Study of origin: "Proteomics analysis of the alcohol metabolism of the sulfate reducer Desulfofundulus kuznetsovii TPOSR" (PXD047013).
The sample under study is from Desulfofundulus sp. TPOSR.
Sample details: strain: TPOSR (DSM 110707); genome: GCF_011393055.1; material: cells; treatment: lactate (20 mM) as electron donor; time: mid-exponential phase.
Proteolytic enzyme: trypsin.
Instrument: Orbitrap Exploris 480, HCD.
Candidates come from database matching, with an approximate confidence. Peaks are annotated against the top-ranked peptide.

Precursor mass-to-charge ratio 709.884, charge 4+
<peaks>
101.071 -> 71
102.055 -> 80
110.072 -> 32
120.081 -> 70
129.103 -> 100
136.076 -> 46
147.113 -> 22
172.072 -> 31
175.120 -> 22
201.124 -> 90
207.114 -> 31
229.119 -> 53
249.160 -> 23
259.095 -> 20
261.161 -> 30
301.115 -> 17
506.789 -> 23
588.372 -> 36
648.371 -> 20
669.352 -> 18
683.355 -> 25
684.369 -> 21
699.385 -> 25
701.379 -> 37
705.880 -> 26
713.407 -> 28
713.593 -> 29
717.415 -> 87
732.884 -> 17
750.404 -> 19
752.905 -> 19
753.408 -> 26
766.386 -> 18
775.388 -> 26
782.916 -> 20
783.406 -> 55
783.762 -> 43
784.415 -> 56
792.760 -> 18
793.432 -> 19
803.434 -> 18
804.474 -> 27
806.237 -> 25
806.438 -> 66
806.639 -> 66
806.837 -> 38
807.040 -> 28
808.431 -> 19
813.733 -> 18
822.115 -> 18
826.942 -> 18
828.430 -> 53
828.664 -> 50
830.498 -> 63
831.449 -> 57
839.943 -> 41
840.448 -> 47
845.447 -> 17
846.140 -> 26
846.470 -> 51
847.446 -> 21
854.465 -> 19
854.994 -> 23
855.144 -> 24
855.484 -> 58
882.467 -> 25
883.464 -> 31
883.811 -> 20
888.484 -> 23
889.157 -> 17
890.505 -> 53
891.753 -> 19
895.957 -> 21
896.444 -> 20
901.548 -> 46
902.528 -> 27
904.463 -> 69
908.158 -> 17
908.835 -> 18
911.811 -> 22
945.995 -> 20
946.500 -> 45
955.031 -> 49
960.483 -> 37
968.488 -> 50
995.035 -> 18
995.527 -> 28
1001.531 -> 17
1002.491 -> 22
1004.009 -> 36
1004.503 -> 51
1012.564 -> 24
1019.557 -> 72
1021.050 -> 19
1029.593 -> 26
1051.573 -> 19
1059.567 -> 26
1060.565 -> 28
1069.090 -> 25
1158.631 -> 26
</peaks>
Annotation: 147.113 [y1], 588.372 [y5], 717.415 [y6], 830.498 [y7], 901.548 [y8], 1029.593 [y9], 1158.631 [y10], 846.140 [y22+++], 889.157 [y23+++], 908.158 [y24+++], 172.072 [b2], 301.115 [b3], 783.406 [b14++], 839.943 [b15++], 904.463 [b16++], 968.488 [b17++], 1004.009 [b18++], 1060.565 [b19++], 129.103 [y1-H2O], 201.124 [y2-NH3], 1012.564 [y9-NH3], 506.789 [y9-NH3++], 684.369 [y12-H2O++], 895.957 [b16-NH3++], 101.071 [imm(Q)], 102.055 [imm(E)], 110.072 [imm(H)], 120.081 [imm(F)], 840.448 [b15++ isotope], 846.470 [y22+++ isotope], 1004.503 [b18++ isotope]
Proposed peptide: NGEGIQHIAFRVENLEQALEELKAK
Estimated probability: 0.90
Other candidates: none
Share of listed intensity explained: 40%
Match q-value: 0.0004
Source protein: Methylmalonyl-CoA epimerase (SAMN02745219_00418, A0A1M6BJE1)
Measured neutral mass: 2835.507 Da
Order taken from the database: G4-N14, E21-A24